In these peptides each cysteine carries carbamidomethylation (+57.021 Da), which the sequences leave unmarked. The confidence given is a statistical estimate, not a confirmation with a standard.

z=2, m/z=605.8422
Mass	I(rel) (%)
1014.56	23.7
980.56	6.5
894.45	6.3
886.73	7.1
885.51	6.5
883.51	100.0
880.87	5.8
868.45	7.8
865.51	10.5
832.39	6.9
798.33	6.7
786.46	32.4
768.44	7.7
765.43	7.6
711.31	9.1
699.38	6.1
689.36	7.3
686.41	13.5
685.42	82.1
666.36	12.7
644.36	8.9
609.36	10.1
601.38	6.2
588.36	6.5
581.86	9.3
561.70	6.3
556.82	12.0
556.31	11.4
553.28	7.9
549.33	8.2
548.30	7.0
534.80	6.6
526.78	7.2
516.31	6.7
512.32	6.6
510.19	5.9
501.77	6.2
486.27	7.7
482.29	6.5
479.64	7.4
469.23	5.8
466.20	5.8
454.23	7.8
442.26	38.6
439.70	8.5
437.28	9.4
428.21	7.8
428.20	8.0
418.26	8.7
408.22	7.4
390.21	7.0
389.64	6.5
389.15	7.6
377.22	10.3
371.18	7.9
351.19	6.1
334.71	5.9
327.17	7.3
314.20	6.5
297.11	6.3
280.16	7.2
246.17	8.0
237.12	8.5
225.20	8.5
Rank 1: VPMPTPGLTLGK
Est. probability: 99%
Mods: none
Backbone bonds with an ion: 7 of 11
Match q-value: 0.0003
Measured neutral mass: 1209.670 Da
Order taken from the database: G7-L8, T9-K12
Annotation: y_4 418.26; y_9++ 442.26; internal PGLTL 482.29; y_11++ 556.31; y_11++ iso1 556.82; y_6 588.36; y_7 685.42; y_8-H2O 768.44; y_8 786.46; y_9-H2O 865.51; y_9 883.51; y_10 1014.56

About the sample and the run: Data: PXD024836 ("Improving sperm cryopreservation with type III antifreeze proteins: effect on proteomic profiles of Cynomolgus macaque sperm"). Sample details: organism: Macaca fascicularis; material: sperm. Protein cleavage by trypsin. Spectrometer: timsTOF Pro.